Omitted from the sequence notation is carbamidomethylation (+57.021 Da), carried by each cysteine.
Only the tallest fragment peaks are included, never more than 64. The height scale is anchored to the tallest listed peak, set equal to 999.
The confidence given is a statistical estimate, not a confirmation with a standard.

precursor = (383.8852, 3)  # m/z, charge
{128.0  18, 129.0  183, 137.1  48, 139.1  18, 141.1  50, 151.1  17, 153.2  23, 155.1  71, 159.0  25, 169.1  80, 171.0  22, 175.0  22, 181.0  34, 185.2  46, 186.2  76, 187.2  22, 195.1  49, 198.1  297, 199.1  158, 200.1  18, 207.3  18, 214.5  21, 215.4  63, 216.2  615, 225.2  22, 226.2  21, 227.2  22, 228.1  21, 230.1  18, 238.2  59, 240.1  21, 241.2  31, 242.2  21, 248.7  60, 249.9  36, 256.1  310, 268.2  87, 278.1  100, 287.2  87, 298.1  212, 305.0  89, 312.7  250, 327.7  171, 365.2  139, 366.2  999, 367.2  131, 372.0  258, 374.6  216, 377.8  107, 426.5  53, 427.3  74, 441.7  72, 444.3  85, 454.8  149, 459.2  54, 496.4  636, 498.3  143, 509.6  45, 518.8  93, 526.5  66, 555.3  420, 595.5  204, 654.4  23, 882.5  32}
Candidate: R(+10)MEQVDLIK(+8) (near certain, 99%)
Monoisotopic mass: 1148.6342 Da
Mass error: -0.4 ppm
Explained intensity: 30%
Bonds covered: 5 of 8
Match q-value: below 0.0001
Species: Staphylococcus aureus
Stretches of unproven order: R1-M2, E3-Q4, D6-L7
Peak annotations: 137.1 [y1-18], 155.1 [y1], 248.7 [y4(2+)], 268.2 [y2], 278.1 [b4(2+)], 298.1 [b2], 327.7 [b5(2+)], 441.7 [b7(2+)], 496.4 [y4], 498.3 [b8(2+)], 555.3 [b4], 595.5 [y5], 654.4 [b5], 882.5 [b7]

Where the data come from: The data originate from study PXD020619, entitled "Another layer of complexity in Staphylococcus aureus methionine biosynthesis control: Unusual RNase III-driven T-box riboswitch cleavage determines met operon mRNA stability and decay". This one is from Staphylococcus aureus subsp. aureus str. Newman. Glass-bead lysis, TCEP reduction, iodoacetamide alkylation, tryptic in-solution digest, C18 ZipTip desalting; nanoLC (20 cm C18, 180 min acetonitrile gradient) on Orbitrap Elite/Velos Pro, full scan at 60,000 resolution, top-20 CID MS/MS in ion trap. Recorded for this sample: strain: Newman; material: cells; medium: chemically defined medium without methionine; treatment: methionine addition after methionine deprivation; dose: 10 mM methionine. For digestion, trypsin was used. Low-resolution MS/MS; allow 0.5 m/z on fragment masses.